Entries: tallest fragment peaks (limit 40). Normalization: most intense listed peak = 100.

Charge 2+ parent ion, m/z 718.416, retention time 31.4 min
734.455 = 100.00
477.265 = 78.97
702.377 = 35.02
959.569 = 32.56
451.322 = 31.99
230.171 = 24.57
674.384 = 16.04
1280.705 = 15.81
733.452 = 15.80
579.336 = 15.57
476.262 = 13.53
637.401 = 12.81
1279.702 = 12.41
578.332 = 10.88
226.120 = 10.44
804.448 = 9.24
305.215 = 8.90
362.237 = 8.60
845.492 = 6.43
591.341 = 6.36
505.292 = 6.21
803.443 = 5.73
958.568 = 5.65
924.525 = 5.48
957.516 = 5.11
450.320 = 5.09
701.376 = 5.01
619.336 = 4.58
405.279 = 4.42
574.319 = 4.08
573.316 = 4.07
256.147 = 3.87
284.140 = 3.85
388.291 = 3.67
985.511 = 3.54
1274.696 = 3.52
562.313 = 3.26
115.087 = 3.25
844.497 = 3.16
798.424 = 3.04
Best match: [+304.2071]-GDPQPWK[+304.2071], probability 99%
Explained intensity: 66%
Bonds covered: 6 of 6
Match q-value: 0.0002
Residues the ladder does not order: none
Peak identities: [(226.120, "internal PQ"), (256.147, "internal PW-CO"), (284.140, "internal PW"), (305.215, "cleaved tag"), (362.237, "b1+"), (451.322, "y1+"), (477.265, "b2+"), (574.319, "b3+"), (637.401, "y2+"), (674.384, "a4+"), (702.377, "b4+"), (734.455, "y3+"), (845.492, "y4-NH3+"), (957.516, "a6+"), (959.569, "y5+"), (985.511, "b6+")]

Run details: Sample source (organism): Mus musculus. The sample: material: medial prefrontal cortex. The digestion used trypsin. The instrument was Orbitrap Fusion Lumos.